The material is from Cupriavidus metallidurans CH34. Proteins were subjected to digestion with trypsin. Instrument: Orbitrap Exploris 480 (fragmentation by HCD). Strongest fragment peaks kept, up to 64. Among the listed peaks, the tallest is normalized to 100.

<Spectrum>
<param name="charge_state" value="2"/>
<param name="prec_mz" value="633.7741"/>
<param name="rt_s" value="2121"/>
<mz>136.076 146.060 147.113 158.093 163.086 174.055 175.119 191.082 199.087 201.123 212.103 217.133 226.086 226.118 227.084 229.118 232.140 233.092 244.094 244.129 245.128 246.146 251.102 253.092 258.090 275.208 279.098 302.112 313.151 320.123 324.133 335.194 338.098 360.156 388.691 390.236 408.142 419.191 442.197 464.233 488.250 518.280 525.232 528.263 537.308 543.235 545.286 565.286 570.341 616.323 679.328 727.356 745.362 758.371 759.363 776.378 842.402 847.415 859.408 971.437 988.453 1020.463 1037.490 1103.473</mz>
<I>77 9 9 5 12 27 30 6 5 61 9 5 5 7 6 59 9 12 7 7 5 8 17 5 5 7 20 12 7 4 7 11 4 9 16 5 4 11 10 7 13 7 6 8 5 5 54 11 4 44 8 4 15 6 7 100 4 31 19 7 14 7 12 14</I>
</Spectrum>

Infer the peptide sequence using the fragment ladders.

A precursor at m/z 633.7741 with charge 2+ means a neutral mass of 1265.534 Da.

The y series goes from the C-terminus, and its starting value is water plus a proton (19.018):
y1 175.119: +156.101 = R
y? 545.286: +370.167 = a stretch of undetermined residues
y? 616.323: +71.037 = A
y? 745.362: +129.039 = E
y? 859.408: +114.046 = N
y? 988.453: +129.045 = E
y? 1103.473: +115.020 = D
Whole peptide (MH+) minus the last y ion: 163.07 = Y

Take a proton (1.007) as the start and read the b series from the N-terminus:
b2 279.098: +278.091 = a gap that may be D + Y, or F + M, or M + M(+15.99) (this step gives no order)
b3 408.142: +129.044 = E

Combined: YDENEA[gap 370.167]R. These steps give only the mass of each gap.

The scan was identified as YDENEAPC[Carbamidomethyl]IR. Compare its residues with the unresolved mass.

370.167 = PC[Carbamidomethyl]I (calculated 370.167)
Peptide mass: 1265.535 Da (calculated).

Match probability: 99%
Peak identities:
136.08  imm Y
545.29  y4
616.32  y5
175.12  y1
279.10  b2
859.41  y7
251.10  a2
745.36  y6
1103.47  y9
988.45  y8
528.26  y4-17
158.09  y1-17
543.24  y9-18^2
727.36  y6-18
408.14  b3